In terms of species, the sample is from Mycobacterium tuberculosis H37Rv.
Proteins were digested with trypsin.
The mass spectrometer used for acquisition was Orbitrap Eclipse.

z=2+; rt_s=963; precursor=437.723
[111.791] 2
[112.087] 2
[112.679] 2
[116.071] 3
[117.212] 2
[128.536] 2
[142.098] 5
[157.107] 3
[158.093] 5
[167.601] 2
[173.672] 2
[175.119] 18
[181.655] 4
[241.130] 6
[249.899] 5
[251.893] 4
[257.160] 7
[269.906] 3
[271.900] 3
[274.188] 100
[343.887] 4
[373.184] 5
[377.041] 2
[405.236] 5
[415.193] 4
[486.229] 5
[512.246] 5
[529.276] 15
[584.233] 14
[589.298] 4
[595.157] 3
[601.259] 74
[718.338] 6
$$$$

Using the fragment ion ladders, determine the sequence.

The precursor is at m/z 437.723, its charge is 2+, and its neutral mass is 873.431 Da.

Starting from water plus a proton (19.018), the y series reads from the C-terminus:
y1 175.119: +156.101 = R
y2 274.188: +99.069 = V
y? 589.298: +315.110 = possibly E + W
y? 718.338: +129.040 = E
Interval from the last y ion to the full peptide (MH+): 156.10 = R

From a start of one proton (1.007), the b ions read from the N-terminal end:
b? 415.193: +414.186 = residues left unassigned
b? 486.229: +71.036 = A
b? 601.259: +115.030 = D
End of the b ladder to MH+ - H2O: 255.17 = possibly R + V

b 415.193 plus y 589.298 differs from the neutral mass plus two protons by 129.04 = E

Peptide matched to the spectrum: REEADVR, computed mass 873.430 Da.

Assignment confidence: secure, 99%
Ions assigned:
274.188: y2
601.259: b5
175.119: y1
584.233: b5-NH3
257.160: y2-NH3
718.338: y6
158.093: y1-NH3
486.229: b4
589.298: y5
415.193: b3
157.107: y1-H2O
112.087: imm R-NH3